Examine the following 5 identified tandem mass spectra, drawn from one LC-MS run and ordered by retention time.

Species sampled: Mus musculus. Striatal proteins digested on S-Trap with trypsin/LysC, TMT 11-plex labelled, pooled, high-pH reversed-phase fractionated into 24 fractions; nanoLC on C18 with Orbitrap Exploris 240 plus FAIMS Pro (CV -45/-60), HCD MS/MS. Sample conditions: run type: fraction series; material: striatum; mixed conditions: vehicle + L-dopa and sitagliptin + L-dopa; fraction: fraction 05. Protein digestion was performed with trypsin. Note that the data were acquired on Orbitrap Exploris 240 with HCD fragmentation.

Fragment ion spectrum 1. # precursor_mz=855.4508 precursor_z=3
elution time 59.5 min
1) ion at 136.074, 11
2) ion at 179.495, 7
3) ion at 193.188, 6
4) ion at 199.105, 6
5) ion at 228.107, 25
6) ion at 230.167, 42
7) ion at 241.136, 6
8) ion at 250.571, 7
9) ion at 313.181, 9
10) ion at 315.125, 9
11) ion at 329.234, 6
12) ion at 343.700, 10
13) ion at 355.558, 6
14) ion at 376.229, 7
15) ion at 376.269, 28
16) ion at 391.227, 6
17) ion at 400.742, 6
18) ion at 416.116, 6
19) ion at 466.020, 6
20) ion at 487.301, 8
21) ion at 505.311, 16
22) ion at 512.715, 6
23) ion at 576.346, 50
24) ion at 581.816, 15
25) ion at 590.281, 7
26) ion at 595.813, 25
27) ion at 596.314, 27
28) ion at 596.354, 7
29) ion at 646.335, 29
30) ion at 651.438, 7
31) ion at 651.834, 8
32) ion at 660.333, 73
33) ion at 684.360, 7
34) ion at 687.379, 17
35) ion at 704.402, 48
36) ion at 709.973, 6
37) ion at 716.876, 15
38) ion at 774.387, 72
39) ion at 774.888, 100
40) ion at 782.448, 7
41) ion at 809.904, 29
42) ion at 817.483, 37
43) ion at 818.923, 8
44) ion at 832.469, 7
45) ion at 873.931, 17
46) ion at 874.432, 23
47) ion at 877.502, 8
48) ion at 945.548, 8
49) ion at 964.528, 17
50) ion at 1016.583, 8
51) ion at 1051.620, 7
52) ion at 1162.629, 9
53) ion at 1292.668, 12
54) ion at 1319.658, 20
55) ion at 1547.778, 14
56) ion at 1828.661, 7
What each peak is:
376.269	y1 +K[TMT6plex]
505.311	y2 +E
576.346	y3 +A
704.402	y4 +Q
817.483	y5 +L
945.548	y6 +Q
1016.583	y7 +A
329.234	b1 +[TMT6plex]-V
877.502	b5
964.528	b6 +S
595.813	b8^2 +PE
1319.658	b9 +E
660.333	b9^2
716.876	b10^2 +I
1547.778	b11 +D
774.387	b11^2
809.904	b12^2 +A
873.931	b13^2 +Q
487.301	y2-H2O
343.700	y4-H2O^2
313.181	internal AQL
315.125	internal DAQ
136.074	imm. Y
230.167	cleaved tag
596.314	b8^2 iso1
774.888	b11^2 iso1
874.432	b13^2 iso1
Peptide candidates: {"[TMT6plex]-VRQYTSPEEIDAQLQAEK[TMT6plex] via the M+1 peak": "99%"}
Modifications: a TMT 6/10/11-plex tag on the N-terminus and a TMT 6/10/11-plex tag on K18
Protein's organism: Mus musculus
Observed mass: 2563.331 Da (M+1 peak)
Order taken from the database: R2-T5, P7-E8

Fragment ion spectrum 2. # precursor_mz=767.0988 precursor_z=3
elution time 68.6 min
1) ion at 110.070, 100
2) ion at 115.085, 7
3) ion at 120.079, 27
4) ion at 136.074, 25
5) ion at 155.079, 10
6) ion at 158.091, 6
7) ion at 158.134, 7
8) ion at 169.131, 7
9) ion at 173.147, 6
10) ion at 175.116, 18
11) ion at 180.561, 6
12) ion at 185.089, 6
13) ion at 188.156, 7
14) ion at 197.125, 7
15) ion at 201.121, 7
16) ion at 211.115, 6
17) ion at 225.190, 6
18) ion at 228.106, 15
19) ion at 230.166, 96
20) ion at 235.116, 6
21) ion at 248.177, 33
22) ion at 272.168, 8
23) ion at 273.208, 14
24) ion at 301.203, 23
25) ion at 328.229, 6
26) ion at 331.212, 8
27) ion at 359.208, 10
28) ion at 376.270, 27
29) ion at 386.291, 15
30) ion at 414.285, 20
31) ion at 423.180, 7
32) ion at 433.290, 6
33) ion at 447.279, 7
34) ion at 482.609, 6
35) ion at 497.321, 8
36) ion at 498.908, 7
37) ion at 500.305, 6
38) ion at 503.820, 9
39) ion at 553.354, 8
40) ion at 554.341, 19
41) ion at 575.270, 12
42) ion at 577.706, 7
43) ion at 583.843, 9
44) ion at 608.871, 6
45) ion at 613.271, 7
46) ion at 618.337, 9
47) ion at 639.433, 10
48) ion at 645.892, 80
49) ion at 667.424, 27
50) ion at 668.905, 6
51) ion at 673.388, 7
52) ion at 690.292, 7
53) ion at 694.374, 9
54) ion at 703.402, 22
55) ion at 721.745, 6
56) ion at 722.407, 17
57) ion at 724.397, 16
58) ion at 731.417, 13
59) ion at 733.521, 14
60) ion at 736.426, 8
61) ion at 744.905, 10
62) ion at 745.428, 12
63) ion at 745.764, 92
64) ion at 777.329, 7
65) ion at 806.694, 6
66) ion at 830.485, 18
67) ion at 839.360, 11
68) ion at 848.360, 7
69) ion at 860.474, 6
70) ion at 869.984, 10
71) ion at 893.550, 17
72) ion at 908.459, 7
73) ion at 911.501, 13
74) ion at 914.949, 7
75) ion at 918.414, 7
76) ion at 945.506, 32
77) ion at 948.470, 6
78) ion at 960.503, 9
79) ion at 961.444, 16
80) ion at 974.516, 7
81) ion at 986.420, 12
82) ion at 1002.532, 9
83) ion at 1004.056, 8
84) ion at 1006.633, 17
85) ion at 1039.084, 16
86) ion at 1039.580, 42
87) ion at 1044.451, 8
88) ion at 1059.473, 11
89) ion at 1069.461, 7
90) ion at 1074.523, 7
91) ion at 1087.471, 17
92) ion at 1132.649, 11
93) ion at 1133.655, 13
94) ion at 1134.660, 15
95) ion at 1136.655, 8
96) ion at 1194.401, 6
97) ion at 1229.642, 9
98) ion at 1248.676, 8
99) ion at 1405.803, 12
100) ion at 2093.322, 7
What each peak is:
376.270	y1 +K[TMT6plex]
733.521	y2 +K[TMT6plex]
893.550	y3 +C[Carbamidomethyl]
447.279	y3^2
1006.633	y4 +L
503.820	y4^2
553.354	y5^2 +V
645.892	y7^2 +GQ
1405.803	y8 +N[Deamidated]
703.402	y8^2
869.984	y11^2 +GLY
301.203	b1 +[TMT6plex]-A
414.285	b2 +L
618.337	b4 +M[Oxidation]G
731.417	b5 +L
608.871	y6-NH3^2
497.321	b3-CH4SO
554.341	b4-CH4SO
667.424	b5-CH4SO
830.485	b6-CH4SO
945.506	b7-CH4SO
1002.532	b8-CH4SO
273.208	a1
386.291	a2
745.764	parent-CH4SO^3
136.074	imm. Y
230.166	cleaved tag
Peptide candidates: {"[TMT6plex]-ALM[Oxidation]GLYN[Deamidated]GQVLC[Carbamidomethyl]K[TMT6plex]K[TMT6plex]": "90%"}
Modifications: a TMT 6/10/11-plex tag on the N-terminus, oxidation on M3, deamidation on N7, carbamidomethylation on C12, a TMT 6/10/11-plex tag on K13 and a TMT 6/10/11-plex tag on K14
Protein's organism: Mus musculus
Observed mass: 2298.275 Da
Order taken from the database: G8-Q9

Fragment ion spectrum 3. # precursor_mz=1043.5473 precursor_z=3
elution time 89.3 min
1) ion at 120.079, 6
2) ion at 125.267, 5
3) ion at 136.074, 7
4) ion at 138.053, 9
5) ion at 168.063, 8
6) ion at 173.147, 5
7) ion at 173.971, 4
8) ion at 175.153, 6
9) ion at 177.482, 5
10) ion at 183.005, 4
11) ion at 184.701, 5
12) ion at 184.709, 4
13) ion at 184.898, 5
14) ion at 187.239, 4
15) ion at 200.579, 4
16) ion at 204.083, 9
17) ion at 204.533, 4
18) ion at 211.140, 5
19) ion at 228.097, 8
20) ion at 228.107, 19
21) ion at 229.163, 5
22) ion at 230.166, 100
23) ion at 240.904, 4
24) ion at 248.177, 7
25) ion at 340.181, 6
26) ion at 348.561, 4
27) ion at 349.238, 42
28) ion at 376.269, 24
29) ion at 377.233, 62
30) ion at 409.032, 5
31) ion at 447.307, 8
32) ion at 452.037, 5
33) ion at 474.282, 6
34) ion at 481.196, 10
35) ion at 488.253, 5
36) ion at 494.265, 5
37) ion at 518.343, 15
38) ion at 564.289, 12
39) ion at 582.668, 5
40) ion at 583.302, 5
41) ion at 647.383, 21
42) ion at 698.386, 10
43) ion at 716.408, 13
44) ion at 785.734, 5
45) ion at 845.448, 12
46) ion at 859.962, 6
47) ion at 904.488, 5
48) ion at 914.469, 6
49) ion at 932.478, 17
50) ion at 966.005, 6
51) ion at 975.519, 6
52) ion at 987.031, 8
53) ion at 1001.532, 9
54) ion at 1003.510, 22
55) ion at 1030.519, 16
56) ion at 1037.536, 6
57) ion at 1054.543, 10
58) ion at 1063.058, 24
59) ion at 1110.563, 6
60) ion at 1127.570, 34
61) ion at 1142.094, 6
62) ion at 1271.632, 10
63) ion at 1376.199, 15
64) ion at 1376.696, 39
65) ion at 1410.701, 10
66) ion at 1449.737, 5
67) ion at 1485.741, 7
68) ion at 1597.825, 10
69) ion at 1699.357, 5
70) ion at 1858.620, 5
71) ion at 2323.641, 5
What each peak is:
376.269	y1 +K[TMT6plex]
447.307	y2 +A
518.343	y3 +A
647.383	y4 +E
1030.519	y8
1127.570	y9 +P
564.289	y9^2
1410.701	y11 +PW
966.005	y16^2
1063.058	y18^2 +PP
1142.094	y20^2 +SA
1376.199	y24^2
377.233	b1 +[TMT6plex]-F
474.282	b2 +P
716.408	b4 +LE
845.448	b5 +E
932.478	b6 +S
1003.510	b7 +A
1054.543	y18-NH3^2
914.469	b6-H2O
349.238	a1
904.488	a6
975.519	a7
1037.536	parent-NH3^3
211.140	internal PL
340.181	internal PLE
481.196	internal PPGND
120.079	imm. F
230.166	cleaved tag
1376.696	y24^2 iso1
Peptide candidates: {"[TMT6plex]-FPLEESAPPGPRPLPWPPGNDEAAK[TMT6plex] via the M+1 peak": "99%"}
Modifications: a TMT 6/10/11-plex tag on the N-terminus and a TMT 6/10/11-plex tag on K25
Protein's organism: Mus musculus
Observed mass: 3127.620 Da (M+1 peak)
Order taken from the database: L3-E4, G10-L14, P15-W16, P18-D21

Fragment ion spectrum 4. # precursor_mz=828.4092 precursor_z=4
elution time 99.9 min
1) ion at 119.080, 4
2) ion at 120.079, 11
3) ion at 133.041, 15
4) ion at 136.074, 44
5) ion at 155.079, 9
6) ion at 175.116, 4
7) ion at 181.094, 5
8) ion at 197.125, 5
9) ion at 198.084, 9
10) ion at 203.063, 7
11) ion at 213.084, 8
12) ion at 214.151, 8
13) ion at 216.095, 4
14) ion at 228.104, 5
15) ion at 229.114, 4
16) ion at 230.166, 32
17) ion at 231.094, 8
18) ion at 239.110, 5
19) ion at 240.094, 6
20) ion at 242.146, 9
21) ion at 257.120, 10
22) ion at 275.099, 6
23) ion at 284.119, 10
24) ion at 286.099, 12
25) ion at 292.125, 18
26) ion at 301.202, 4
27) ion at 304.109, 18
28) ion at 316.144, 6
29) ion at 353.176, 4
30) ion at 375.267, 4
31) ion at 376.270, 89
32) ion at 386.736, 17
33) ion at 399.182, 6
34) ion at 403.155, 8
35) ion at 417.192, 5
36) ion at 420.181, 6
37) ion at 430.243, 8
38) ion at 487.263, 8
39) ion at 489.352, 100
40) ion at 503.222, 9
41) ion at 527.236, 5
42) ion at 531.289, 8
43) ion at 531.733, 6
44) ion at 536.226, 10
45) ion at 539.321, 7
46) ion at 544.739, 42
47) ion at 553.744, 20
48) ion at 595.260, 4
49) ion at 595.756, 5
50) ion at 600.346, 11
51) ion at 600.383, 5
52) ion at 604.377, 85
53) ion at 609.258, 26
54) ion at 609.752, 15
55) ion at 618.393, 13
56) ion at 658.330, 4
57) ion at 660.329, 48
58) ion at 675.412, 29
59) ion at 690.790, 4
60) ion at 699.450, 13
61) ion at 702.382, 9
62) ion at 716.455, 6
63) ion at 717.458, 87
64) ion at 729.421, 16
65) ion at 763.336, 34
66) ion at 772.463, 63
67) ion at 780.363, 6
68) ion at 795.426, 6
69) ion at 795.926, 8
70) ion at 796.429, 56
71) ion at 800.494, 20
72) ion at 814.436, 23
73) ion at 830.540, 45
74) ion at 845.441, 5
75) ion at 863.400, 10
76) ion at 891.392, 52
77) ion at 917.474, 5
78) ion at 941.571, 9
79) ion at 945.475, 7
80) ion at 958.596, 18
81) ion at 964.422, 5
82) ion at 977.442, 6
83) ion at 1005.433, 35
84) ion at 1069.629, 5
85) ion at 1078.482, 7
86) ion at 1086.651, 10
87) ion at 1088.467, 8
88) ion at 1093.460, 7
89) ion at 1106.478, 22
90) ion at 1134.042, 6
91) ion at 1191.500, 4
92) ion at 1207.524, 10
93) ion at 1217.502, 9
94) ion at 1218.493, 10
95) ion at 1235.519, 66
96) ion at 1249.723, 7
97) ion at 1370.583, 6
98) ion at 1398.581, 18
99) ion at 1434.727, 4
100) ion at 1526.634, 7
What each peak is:
376.270	y1 +K[TMT6plex]
489.352	y2 +L
618.393	y3 +E
675.412	y4 +G
772.463	y5 +P
386.736	y5^2
203.063	b2 +SD
304.109	b3 +T
417.192	b4 +L
658.330	b6 +QI
600.383	y3-H2O
286.099	b3-H2O
399.182	b4-H2O
527.236	b5-H2O
284.119	internal PGE
316.144	internal ISD
120.079	imm. F
133.041	imm. C(cam)
230.166	cleaved tag
Peptide candidates: {"SDTLQISDLLVSESREEFVETC[Carbamidomethyl]PGELK[TMT6plex]": "90%"}
Modifications: carbamidomethylation on C22 and a TMT 6/10/11-plex tag on K27
Protein's organism: Mus musculus
Observed mass: 3309.608 Da
Order taken from the database: S1-D2, Q5-I6, S7-C22

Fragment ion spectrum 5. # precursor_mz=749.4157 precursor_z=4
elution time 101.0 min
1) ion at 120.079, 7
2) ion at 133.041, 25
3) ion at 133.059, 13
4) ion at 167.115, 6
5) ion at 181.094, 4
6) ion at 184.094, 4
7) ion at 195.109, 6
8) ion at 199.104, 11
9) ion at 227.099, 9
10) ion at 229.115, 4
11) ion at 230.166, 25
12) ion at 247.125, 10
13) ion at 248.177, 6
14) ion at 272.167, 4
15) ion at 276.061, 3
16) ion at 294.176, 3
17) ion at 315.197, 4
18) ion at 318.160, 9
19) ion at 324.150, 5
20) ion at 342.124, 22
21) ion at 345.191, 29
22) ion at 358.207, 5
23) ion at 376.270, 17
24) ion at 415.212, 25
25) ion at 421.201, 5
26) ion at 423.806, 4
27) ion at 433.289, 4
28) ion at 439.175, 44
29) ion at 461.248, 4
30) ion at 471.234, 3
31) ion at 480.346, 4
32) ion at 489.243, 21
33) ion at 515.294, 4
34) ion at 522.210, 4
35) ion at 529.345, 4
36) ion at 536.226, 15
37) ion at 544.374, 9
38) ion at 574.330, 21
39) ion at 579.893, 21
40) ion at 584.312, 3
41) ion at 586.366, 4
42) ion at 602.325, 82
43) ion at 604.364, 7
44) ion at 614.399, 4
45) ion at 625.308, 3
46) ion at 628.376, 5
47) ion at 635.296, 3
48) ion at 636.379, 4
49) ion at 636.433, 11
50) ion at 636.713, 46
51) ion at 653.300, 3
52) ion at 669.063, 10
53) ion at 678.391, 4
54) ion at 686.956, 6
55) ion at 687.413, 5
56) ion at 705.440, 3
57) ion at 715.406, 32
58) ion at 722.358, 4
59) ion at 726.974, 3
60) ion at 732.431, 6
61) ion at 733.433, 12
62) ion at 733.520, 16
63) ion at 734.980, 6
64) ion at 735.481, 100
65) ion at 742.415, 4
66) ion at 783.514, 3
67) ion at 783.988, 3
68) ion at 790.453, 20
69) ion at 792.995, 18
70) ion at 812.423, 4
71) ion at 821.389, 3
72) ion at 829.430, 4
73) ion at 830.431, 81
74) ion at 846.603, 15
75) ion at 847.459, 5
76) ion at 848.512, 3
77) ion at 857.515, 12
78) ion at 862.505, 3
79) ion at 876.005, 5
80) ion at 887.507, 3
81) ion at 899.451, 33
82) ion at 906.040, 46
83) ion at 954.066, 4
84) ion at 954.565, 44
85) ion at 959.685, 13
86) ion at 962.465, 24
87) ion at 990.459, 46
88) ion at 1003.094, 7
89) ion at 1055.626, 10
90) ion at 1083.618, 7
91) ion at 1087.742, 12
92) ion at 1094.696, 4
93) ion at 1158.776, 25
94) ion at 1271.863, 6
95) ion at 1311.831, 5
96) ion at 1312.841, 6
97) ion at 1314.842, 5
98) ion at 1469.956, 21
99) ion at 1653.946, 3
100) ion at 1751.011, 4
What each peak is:
376.270	y1 +K[TMT6plex]
733.520	y2 +K[TMT6plex]
846.603	y3 +L
423.806	y3^2
959.685	y4 +L
480.346	y4^2
1087.742	y5 +Q
544.374	y5^2
1158.776	y6 +A
579.893	y6^2
1271.863	y7 +I
636.433	y7^2
686.956	y8^2 +T
1469.956	y9 +P
735.481	y9^2
792.995	y10^2 +D
857.515	y11^2 +E
906.040	y12^2 +P
604.364	y12^3
954.565	y13^2 +P
636.713	y13^3
1003.094	y14^2 +P
669.063	y14^3
345.191	b1 +[TMT6plex]-N[Deamidated]
489.243	b3 +GS
602.325	b4 +L
715.406	b5 +L
830.431	b6 +D
990.459	b7 +C[Carbamidomethyl]
726.974	y9-NH3^2
783.988	y10-H2O^2
848.512	y11-H2O^2
471.234	b3-H2O
584.312	b4-H2O
812.423	b6-H2O
461.248	a3
574.330	a4
687.413	a5
962.465	a7
167.115	internal PP-CO
181.094	internal PT-H2O
195.109	internal PP
199.104	internal PT
227.099	internal PE
229.115	internal LD
276.061	internal DC[Carbamidomethyl]
324.150	internal PPE
342.124	internal PED
421.201	internal PPPE
439.175	internal PPED
536.226	internal PPPED
653.300	internal PEDPTI
133.041	imm. C(cam)
230.166	cleaved tag
Peptide candidates: {"[TMT6plex]-N[Deamidated]GSLLDC[Carbamidomethyl]PPPEDPTIAQLLK[TMT6plex]K[TMT6plex]": "99%"}
Modifications: a TMT 6/10/11-plex tag on the N-terminus, deamidation on N1, carbamidomethylation on C7, a TMT 6/10/11-plex tag on K20 and a TMT 6/10/11-plex tag on K21
Protein's organism: Mus musculus
Observed mass: 2993.634 Da
Order taken from the database: G2-S3